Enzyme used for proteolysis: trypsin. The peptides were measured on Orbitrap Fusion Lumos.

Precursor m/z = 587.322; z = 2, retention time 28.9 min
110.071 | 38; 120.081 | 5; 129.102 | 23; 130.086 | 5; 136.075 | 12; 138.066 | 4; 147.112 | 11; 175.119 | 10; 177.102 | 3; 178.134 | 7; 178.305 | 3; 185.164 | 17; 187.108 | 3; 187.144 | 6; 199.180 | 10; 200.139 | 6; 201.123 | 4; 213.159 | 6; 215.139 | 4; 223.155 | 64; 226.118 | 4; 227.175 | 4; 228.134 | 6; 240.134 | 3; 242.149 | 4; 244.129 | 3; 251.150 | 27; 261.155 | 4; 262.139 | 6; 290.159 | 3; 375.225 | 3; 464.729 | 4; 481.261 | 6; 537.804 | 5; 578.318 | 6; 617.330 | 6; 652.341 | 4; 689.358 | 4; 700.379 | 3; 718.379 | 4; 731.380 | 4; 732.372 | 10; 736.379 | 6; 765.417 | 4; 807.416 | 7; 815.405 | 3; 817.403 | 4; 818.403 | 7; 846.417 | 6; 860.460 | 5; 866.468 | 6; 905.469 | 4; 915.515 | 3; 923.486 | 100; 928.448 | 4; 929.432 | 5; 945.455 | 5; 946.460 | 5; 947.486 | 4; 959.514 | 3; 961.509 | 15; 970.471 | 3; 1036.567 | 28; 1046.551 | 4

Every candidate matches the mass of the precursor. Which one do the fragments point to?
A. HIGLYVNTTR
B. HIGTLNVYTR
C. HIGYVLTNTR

B. Count the b and y ions that match: 5 for A, 7 for B and 5 for C.

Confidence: very strong
Peak identities: 110.071 immonium H, 136.075 immonium Y, 175.119 y1, 187.144 internal-TL-CO, 200.139 internal-LN-CO, 215.139 internal-TL, 223.155 a2, 228.134 internal-LN, 251.150 b2, 290.159 b3-H2O, 578.318 p-H2O++, 652.341 y5, 718.379 b7-NH3, 765.417 y6, 866.468 y7, 905.469 y8-H2O, 923.486 y8, 1036.567 y9